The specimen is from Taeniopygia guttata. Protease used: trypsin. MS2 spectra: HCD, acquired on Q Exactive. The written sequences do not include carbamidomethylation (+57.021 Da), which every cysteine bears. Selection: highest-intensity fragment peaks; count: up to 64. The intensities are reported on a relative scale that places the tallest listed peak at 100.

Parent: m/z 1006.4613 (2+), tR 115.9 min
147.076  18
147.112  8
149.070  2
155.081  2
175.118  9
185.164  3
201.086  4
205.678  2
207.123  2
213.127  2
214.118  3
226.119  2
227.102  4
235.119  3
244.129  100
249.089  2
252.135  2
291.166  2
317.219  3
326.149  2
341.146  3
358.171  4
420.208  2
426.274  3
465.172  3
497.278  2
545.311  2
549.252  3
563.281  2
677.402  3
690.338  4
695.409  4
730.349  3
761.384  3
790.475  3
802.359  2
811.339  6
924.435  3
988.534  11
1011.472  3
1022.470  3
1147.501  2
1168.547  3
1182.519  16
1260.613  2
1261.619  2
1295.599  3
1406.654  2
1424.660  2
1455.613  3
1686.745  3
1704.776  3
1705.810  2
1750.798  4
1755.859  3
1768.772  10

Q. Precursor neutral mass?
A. That works out to 2010.908 Da: (m/z − 1.00728) × 2.

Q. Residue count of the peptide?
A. Length: 18 residues.

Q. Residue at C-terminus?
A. Lysine, symbol K.

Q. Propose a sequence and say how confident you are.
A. VLNNM(ox)EIGNSLFDEEGSK
Assignment confidence: 0.90

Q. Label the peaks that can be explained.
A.
y1 147.11
a2 185.16
y3 291.17
y4 420.21
y5 549.25
y7 811.34
y8 924.44
y9 1011.47
y11 1182.52
y12 1295.60
y13-H2O 1406.65
y13 1424.66